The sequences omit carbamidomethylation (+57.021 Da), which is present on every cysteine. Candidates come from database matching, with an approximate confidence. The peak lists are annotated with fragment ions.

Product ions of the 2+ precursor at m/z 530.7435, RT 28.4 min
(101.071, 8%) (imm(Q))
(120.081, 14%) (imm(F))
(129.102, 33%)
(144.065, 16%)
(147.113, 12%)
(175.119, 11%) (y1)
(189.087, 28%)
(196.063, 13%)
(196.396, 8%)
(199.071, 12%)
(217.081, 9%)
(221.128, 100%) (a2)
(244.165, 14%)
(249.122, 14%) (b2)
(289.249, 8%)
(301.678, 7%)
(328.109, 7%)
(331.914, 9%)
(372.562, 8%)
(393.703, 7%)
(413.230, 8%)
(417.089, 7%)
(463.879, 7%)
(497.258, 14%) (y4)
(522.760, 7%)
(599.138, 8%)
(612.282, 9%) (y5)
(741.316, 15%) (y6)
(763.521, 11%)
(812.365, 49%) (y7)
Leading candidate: TFAEDGQHR
Match probability: 0.99
Intensity explained: 49%
Protein match: Transcription elongation factor, mitochondrial (Tefm, Q5SSK3)
Residues: 266-274
Organism: Mus musculus
Observed mass: 1059.472 Da

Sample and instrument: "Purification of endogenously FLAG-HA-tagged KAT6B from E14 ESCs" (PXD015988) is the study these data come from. Species of origin: Mus musculus. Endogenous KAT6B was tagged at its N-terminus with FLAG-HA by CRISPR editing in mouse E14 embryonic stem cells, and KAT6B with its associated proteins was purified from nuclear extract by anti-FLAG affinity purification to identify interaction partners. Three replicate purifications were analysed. Peptides were produced with trypsin as the protease. Precursors were fragmented using HCD; instrument: Orbitrap Fusion Lumos.